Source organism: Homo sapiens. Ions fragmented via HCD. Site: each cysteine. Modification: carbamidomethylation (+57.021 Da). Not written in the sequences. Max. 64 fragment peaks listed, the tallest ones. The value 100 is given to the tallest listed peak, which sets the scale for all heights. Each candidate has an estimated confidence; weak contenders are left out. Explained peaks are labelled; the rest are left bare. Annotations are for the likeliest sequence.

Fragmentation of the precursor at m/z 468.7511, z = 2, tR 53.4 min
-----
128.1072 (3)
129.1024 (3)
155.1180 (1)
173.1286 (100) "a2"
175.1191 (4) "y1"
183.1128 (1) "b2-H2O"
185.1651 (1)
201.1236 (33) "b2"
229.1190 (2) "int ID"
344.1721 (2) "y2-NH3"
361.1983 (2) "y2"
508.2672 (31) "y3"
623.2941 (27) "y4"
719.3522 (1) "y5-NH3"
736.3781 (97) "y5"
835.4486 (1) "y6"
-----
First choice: TVIDFWR (0.99)
Mods: none
Calculated mass: 935.4865 Da
Mass error: +1.2 ppm
Explained intensity: 97%
Bond coverage: 6 of 6
Source protein: Tyrosine-protein phosphatase non-receptor type 12 (PTPN12, Q05209)